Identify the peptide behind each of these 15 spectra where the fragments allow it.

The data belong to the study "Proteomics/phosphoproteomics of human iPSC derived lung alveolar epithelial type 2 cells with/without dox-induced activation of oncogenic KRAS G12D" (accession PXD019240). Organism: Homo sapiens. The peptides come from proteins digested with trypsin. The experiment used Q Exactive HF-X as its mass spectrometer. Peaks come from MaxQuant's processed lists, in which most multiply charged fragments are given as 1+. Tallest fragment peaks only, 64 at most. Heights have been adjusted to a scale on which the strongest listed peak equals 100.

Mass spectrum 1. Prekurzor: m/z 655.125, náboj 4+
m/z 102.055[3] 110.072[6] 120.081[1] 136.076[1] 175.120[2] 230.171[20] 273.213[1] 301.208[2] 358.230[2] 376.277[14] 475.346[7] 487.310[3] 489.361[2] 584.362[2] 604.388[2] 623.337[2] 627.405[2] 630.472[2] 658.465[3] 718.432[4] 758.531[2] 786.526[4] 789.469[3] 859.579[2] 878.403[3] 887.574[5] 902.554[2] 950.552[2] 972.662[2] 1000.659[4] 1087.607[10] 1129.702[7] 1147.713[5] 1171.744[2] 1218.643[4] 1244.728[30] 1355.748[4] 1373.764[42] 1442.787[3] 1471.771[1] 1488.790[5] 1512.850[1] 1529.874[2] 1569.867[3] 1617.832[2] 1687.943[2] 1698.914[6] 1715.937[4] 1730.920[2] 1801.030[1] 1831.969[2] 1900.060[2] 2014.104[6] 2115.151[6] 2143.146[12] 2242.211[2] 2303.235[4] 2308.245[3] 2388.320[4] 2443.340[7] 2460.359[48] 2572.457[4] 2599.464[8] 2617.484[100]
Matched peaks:
376.277,y1 +K[+229.1629]
475.346,y2 +V
604.388,y3 +E
718.432,y4 +N
789.469,y5 +A
902.554,y6 +L
1244.728,y9 +RGE
1373.764,y10 +E
301.208,b1 +[+229.1629]-A
658.465,b2 +K[+229.1629]
786.526,b3 +Q
887.574,b4 +T
1000.659,b5 +L
1129.702,b6 +E
273.213,a1
630.472,a2
758.531,a3
859.579,a4
972.662,a5
102.055,immonium E
230.171,tag ion
Proposed peptide: [+229.1629]-AK[+229.1629]QTLENERGELANEVK[+229.1629] picked at isotope +1, high, 90%

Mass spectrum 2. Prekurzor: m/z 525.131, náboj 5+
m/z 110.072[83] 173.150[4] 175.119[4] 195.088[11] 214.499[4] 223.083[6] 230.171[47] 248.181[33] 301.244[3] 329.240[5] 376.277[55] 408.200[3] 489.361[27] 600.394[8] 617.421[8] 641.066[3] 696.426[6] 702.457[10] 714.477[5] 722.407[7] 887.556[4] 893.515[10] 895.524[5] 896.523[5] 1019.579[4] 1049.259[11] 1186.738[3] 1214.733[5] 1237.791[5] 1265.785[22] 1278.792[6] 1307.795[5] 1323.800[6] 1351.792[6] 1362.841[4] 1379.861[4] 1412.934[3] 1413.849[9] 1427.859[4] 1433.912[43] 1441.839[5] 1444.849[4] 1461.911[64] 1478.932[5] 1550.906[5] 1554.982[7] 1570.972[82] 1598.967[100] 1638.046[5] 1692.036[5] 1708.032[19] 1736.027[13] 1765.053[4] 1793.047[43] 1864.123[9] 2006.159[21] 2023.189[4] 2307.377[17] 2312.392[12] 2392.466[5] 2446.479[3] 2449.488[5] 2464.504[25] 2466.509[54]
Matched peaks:
376.277,y1 +K[+229.1629]
489.361,y2 +I
617.421,y3 +Q
714.477,y4 +P
702.457,b2 +[+229.1629]-K[+229.1629]D
1019.579,b5 +TTD
1550.906,b8 +K[+229.1629]SS
600.394,y3-NH3
230.171,tag ion
Proposed peptide: [+229.1629]-K[+229.1629]DTTDK[+229.1629]SSK[+229.1629]PQIK[+229.1629], high, 90%

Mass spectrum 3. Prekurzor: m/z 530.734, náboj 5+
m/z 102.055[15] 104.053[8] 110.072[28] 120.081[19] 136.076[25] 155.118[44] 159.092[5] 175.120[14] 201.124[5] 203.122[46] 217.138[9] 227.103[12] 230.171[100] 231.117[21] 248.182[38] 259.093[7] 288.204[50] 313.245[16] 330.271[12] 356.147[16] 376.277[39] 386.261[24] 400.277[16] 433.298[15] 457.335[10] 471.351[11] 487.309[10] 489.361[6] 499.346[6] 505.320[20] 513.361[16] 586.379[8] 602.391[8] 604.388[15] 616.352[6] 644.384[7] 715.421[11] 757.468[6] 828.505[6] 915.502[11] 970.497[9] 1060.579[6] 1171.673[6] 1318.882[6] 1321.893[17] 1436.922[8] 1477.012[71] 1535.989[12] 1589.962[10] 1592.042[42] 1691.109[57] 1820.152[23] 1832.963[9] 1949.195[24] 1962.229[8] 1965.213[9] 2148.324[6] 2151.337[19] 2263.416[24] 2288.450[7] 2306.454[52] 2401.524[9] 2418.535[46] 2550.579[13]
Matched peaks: none
Proposed peptide: no reliable match

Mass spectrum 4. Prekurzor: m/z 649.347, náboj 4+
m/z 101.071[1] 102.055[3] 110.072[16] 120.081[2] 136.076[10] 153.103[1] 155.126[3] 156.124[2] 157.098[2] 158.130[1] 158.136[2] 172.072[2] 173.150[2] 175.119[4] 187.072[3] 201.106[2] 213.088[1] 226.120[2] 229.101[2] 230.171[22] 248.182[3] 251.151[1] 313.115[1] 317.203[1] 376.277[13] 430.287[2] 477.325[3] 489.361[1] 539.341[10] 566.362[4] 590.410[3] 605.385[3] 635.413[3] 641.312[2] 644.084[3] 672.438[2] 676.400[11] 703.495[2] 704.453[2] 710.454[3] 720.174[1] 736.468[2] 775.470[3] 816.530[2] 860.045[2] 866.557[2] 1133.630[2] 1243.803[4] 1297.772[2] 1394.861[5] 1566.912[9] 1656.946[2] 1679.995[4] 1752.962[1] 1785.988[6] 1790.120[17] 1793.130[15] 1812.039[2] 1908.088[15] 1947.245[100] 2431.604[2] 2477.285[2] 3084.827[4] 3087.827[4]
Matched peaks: none
Proposed peptide: no confident match

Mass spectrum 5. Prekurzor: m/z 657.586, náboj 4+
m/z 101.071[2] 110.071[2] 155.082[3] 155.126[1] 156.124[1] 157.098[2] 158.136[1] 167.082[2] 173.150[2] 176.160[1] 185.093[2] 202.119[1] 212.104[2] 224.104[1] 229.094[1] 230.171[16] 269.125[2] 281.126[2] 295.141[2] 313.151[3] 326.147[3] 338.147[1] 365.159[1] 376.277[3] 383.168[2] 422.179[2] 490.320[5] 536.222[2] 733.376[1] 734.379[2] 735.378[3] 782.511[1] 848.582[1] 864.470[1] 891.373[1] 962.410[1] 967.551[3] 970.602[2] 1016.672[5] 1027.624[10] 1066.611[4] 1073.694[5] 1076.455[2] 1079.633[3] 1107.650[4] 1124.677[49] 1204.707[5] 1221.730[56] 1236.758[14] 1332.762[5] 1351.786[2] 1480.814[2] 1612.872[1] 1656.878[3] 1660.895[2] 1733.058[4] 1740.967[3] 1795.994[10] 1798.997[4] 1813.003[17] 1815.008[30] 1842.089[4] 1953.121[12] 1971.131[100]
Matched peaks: none
Proposed peptide: no confident match

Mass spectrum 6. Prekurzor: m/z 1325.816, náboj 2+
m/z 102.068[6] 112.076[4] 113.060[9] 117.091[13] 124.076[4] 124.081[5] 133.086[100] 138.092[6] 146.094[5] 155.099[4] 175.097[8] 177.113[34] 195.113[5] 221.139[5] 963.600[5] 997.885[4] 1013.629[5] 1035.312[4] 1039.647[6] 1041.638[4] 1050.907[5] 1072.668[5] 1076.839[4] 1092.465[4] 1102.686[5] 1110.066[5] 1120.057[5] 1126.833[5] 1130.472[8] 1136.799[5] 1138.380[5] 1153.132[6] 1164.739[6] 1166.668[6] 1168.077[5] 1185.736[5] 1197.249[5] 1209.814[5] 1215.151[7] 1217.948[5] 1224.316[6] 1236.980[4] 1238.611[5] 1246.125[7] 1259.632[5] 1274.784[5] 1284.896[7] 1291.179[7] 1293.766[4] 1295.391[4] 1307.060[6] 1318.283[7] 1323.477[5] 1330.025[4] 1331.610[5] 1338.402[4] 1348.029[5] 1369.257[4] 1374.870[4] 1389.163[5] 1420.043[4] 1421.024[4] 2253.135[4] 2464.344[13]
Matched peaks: none
Proposed peptide: unassigned

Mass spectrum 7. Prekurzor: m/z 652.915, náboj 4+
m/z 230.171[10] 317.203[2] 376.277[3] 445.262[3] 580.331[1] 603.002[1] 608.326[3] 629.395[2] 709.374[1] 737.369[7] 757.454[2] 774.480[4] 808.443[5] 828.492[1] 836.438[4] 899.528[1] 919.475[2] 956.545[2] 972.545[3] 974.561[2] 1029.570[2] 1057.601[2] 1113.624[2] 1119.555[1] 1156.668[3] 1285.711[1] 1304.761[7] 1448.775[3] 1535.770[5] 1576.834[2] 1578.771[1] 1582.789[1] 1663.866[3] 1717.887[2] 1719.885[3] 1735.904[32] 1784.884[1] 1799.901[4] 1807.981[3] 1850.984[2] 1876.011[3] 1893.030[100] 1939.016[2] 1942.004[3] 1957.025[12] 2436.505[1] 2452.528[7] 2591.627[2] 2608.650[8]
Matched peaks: none
Proposed peptide: unknown

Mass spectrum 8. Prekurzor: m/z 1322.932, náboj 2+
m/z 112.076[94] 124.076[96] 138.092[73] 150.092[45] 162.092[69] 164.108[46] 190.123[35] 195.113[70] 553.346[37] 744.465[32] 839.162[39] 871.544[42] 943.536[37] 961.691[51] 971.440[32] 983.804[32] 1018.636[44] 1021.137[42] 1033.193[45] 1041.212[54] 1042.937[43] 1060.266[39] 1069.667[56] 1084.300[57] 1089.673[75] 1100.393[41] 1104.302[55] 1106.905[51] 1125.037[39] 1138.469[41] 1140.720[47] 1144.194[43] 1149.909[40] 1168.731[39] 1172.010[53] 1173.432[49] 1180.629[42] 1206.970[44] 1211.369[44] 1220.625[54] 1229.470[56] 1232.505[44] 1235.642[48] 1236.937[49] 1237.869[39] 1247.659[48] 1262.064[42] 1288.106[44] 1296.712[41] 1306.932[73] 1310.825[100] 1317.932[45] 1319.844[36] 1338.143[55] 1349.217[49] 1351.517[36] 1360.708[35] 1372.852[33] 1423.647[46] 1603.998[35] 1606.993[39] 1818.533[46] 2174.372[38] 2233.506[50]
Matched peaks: none
Proposed peptide: no reliable match

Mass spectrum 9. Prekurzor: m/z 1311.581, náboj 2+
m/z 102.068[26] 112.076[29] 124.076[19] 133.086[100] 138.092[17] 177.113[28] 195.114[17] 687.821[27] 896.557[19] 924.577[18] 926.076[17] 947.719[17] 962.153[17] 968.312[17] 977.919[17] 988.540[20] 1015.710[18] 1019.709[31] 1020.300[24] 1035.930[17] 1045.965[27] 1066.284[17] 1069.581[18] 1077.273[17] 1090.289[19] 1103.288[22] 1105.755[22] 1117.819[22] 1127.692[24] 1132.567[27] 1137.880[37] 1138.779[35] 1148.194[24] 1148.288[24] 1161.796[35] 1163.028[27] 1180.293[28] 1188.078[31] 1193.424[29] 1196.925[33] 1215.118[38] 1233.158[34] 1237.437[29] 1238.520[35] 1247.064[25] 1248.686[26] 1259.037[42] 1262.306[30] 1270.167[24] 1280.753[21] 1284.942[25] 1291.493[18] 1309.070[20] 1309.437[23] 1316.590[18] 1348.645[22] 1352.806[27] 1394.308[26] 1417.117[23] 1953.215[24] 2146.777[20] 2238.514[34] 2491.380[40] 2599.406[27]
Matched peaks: none
Proposed peptide: unknown

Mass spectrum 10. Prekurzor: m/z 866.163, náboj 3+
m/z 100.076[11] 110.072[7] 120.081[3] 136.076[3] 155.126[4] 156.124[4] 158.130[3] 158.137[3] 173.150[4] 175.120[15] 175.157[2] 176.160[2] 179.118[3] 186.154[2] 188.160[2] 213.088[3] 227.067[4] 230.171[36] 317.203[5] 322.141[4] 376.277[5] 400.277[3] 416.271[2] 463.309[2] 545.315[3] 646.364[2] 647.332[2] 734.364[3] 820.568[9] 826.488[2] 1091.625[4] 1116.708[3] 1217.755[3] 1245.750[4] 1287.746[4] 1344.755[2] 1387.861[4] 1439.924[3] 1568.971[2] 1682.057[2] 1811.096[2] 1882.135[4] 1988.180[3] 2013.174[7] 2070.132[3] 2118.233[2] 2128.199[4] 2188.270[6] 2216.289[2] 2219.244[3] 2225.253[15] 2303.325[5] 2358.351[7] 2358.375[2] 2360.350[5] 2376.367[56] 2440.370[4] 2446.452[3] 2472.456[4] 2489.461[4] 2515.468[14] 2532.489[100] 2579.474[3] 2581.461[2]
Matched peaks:
175.120,y1 +R
647.332,y6
734.364,y7 +S
1091.625,y8 +K[+229.1629]
317.203,b1 +[+229.1629]-S
416.271,b2 +V
545.315,b3 +E
646.364,b4 +T
1116.708,b6 +LK[+229.1629]
1245.750,b7 +E
1287.746,y10-CH4SO
1988.180,y14-CH4SO
2216.289,y16-CH4SO
2188.270,b14-CH4SO
2358.375,b16-CH4SO
1217.755,a7
230.171,tag ion
Proposed peptide: [+229.1629]-SVETLK[+229.1629]EM[+15.9949]IK[+229.1629]SGMNVAR, high, 90%

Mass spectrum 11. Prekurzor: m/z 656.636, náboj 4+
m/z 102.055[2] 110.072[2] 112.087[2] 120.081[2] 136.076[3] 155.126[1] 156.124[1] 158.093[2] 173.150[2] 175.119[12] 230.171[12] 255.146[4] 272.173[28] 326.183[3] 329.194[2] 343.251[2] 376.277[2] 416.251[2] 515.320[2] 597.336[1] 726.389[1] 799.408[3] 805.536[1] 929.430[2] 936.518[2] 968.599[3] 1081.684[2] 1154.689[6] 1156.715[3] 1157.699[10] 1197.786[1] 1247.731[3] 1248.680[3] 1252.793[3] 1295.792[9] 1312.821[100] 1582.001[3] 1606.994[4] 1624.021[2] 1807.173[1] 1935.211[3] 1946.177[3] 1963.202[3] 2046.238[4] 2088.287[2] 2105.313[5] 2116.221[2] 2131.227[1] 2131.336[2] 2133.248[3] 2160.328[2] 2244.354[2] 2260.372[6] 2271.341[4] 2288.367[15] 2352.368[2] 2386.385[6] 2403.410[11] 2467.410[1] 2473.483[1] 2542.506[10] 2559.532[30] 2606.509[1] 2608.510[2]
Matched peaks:
175.119,y1 +R
272.173,y2 +P
1197.786,b7
1624.021,b11
1963.202,b14 +PLE
2352.368,b17 +M[+15.9949]IE
158.093,y1-NH3
255.146,y2-NH3
936.518,y8-CH4SO
597.336,b4-NH3
1606.994,b11-NH3
1946.177,b14-NH3
2046.238,b15-CH4SO
2288.367,b17-CH4SO
1935.211,a14
102.055,immonium E
112.087,immonium R-NH3
230.171,tag ion
Proposed peptide: [+229.1629]-RGNGLIK[+229.1629]VNGRPLEM[+15.9949]IEPR, high, 90%

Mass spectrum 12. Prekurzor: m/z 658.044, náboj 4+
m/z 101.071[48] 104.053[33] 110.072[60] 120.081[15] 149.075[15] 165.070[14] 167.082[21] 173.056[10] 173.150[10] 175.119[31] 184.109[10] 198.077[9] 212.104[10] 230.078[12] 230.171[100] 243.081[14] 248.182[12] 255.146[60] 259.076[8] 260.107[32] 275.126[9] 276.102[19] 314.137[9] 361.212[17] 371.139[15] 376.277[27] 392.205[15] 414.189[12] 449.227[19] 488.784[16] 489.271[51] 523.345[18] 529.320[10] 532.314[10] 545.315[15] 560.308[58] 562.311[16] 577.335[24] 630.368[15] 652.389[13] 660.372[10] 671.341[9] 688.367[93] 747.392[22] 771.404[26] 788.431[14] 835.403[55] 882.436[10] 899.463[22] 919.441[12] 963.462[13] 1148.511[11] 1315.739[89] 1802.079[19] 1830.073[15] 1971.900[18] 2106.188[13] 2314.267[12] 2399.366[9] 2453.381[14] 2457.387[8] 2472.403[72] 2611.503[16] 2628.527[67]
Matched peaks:
255.146,y2 +HV
392.205,y3 +H
449.227,y4 +G
562.311,y5 +L
747.392,y8 +GGA
919.441,y10 +GD
1148.511,y13 +GGD
361.212,b1 +[+229.1629]-M
489.271,b2 +Q
560.308,b3 +A
688.367,b4 +Q
835.403,b5 +M[+15.9949]
963.462,b6 +Q
671.341,b4-NH3
771.404,b5-CH4SO
899.463,b6-CH4SO
532.314,a3
660.372,a4
230.078,int(GGD)
101.071,immonium Q
104.053,immonium M
110.072,immonium H
230.171,tag ion
Proposed peptide: [+229.1629]-MQAQM[+15.9949]QMQMQGGDGDGGALGHHV, very high, 99%

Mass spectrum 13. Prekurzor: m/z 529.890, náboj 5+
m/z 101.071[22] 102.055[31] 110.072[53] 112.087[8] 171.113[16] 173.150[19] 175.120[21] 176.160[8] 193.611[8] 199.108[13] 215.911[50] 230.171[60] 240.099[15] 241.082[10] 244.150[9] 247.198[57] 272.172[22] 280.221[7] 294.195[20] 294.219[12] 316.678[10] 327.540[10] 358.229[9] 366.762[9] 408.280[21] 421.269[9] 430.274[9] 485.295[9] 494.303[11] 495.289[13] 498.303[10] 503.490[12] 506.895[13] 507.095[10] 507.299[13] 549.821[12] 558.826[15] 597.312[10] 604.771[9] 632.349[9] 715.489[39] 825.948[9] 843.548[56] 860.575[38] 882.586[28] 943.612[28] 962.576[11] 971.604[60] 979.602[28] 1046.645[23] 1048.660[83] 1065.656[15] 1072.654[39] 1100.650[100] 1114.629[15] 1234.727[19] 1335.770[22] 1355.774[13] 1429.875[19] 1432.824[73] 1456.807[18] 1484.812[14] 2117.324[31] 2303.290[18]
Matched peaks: none
Proposed peptide: no peptide assigned

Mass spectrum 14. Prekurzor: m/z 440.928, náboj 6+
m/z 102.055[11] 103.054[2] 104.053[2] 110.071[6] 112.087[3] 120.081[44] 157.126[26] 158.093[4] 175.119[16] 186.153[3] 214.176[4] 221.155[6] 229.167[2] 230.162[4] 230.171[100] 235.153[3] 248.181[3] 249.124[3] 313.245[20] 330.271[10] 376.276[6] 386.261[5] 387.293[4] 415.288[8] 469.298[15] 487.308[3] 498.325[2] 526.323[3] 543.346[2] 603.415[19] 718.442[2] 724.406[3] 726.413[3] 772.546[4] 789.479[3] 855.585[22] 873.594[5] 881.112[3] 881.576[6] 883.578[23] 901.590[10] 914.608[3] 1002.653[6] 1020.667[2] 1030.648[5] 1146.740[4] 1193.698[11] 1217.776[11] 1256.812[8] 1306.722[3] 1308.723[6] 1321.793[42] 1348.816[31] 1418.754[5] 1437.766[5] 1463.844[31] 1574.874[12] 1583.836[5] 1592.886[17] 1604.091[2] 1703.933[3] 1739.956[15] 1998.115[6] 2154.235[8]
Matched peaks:
376.276,y1 +K[+229.1629]
772.546,y5
901.590,y6 +E
2154.235,y16
487.308,b3 +[+229.1629]-VSA
1739.956,b13
883.578,y6-H2O
469.298,b3-H2O
102.055,immonium E
112.087,immonium R-NH3
230.171,tag ion
Proposed peptide: [+229.1629]-VSALEQRLQLQEDELAVLK[+229.1629], very low, 30%

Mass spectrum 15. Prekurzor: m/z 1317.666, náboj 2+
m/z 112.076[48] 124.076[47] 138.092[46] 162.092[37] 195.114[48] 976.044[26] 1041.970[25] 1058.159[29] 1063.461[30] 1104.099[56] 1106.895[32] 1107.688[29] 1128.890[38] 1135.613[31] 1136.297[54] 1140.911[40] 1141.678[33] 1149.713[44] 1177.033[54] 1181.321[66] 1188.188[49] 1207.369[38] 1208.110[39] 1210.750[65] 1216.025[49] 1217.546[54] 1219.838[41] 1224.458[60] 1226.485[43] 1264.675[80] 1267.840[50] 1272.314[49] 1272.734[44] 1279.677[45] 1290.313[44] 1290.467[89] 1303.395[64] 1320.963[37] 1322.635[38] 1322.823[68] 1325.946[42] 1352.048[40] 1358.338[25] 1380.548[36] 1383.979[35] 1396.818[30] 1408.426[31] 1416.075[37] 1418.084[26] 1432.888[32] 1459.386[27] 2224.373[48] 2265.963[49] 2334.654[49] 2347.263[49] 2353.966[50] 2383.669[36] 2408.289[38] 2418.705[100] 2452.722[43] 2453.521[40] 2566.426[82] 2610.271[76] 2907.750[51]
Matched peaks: none
Proposed peptide: unknown